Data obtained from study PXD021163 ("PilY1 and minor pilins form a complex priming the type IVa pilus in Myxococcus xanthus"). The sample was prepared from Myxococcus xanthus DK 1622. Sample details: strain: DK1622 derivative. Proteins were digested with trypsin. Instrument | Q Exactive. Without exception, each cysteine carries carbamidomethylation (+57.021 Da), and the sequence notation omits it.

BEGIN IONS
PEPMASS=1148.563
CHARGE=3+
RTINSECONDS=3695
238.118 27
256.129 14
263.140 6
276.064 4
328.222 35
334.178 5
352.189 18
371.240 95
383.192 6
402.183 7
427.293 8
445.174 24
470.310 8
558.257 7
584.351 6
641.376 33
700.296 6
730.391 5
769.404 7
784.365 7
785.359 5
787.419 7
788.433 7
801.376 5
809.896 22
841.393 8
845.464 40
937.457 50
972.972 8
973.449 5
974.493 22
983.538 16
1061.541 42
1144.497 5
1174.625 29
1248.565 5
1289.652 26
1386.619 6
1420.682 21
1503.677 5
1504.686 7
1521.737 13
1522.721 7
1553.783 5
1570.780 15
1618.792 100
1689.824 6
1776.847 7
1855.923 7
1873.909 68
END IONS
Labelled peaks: y3 371.240, y4 470.310, y5 584.351, y6 641.376, y7 788.433, y8 845.464, y9 974.493, y10 1061.541, y11 1174.625, y12 1289.652, y13 1420.682, y14 1521.737, y15 1618.792, y15^2 809.896, y16 1689.824, y17 1776.847, y18 1873.909, y18^2 937.457, b3 328.222, b4 427.293, b7 730.391, b8 787.419, b10 983.538, b15 1570.780, y14-NH3 1504.686, y15-NH3^2 801.376, y18-H2O 1855.923, b8-H2O 769.404, internal-PSA-H2O 238.118, internal-PSA 256.129, internal-DC 276.064, internal-PVAD 383.192, internal-CLQ 402.183, internal-PTMD 445.174, internal-PTMDL 558.257
Assignment: TLLVTDSGPVADCLQPSAPTMDLSEGFGNVPVR (99%)
Elemental formula: C148H239N39O51S2
Calculated mass: 3442.6749 Da
Protein: Lipoprotein (MXAN_3103, Q1D7R7)
Organism: Myxococcus xanthus
Residues the ladder does not order: T1-L3, T5-S7, P9-V10, A11-Q15, P31-R33